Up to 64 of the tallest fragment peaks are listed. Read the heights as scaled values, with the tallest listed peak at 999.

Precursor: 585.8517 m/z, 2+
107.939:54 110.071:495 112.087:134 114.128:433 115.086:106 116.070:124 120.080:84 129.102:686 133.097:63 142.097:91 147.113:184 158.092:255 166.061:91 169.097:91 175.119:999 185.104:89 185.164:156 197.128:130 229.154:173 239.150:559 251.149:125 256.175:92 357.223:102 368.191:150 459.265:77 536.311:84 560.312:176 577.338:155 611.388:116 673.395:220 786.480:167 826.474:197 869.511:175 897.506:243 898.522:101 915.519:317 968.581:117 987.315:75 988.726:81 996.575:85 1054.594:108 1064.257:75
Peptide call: VREIITNAVR (0.99)
Molecular formula: C50H91N17O15
Calculated monoisotopic mass: 1169.6881 Da
Intensity explained: 56%
Bond coverage: 9 of 9
Protein's organism: Mus musculus
Neutral mass: 1169.689 Da
Stretches of unproven order: none
Matched peaks: 112.087 -> imm. R-NH3, 158.092 -> y_1-NH3, 175.119 -> y_1, 239.150 -> b_2-NH3, 256.175 -> b_2, 357.223 -> a_3, 368.191 -> b_3-NH3, 459.265 -> y_4, 536.311 -> y_9++, 560.312 -> y_5, 577.338 -> precursor-NH3++, 611.388 -> b_5, 673.395 -> y_6, 786.480 -> y_7, 826.474 -> b_7, 869.511 -> a_8, 897.506 -> b_8, 915.519 -> y_8, 968.581 -> a_9, 996.575 -> b_9, 1054.594 -> y_9-NH3

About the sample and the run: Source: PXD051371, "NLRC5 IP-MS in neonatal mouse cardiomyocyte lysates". The sample is from Mus musculus. Proteins were subjected to digestion with trypsin. Fragmentation was carried out by HCD, with Q Exactive HF as the instrument.